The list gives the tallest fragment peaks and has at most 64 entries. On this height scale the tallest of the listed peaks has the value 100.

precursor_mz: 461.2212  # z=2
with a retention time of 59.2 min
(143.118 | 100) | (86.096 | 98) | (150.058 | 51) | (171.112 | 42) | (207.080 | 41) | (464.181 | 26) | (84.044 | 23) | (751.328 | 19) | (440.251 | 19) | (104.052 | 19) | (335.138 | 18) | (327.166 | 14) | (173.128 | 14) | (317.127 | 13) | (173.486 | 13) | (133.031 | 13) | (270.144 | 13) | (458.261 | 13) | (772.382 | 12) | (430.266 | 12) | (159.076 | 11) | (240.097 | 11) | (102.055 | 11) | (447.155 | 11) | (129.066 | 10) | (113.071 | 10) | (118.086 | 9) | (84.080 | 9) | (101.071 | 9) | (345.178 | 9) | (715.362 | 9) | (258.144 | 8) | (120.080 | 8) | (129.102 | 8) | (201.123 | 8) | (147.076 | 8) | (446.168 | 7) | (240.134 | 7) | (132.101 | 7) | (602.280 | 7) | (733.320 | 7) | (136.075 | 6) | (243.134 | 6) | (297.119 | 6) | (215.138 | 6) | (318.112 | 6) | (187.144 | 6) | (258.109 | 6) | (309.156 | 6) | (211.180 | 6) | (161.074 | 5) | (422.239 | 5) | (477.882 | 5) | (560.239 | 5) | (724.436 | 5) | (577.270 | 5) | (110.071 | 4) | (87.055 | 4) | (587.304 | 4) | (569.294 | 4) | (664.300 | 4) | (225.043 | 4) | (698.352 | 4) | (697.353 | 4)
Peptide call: GISSIEQGM
Match confidence: 0.99
Lower-ranked matches: none
PTMs: none; Molecular formula: C37H64N10O15S; Bonds covered: 7 of 8; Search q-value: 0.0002; Protein match: YTH domain-containing family protein 3 (YTHDF3, Q7Z739); Organism: Homo sapiens; Neutral mass: 920.428 Da; Order taken from the database: G1-I2
Fragment annotation: {"84.044": "Imm-E-18", "86.096": "Imm-L/I", "101.071": "Imm-Q", "102.055": "Imm-E", "104.052": "Imm-M", "143.118": "a2", "150.058": "y1", "171.112": "b2", "173.128": "int IS-28", "201.123": "int IS", "207.080": "y2", "215.138": "int IE-28", "240.097": "int EQ-18", "240.134": "b3-18", "243.134": "int IE", "258.109": "int EQ", "258.144": "b3", "317.127": "y3-18", "318.112": "y3-17", "327.166": "b4-18", "335.138": "y3", "345.178": "b4", "430.266": "a5", "440.251": "b5-18", "446.168": "y4-18", "447.155": "y4-17", "458.261": "b5", "464.181": "y4", "560.239": "y5-17", "569.294": "b6-18", "577.270": "y5", "587.304": "b6", "664.300": "y6", "697.353": "b7-18", "715.362": "b7", "733.320": "y7-18", "751.328": "y7", "772.382": "b8"}

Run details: Sample from Homo sapiens. Experimental condition: run type: fraction series; strain: SK-N-MC expressing HLA-A*02:01; material: cells; health: Ewing sarcoma; treatment: interferon gamma; dose: 100 IU/mL; time: 24 h; extract: HLA class I peptides (bb7.2 immunoprecipitation); fraction: 6. Digestion protocol: none (no protease). Instrument: Orbitrap Fusion; fragmentation: HCD.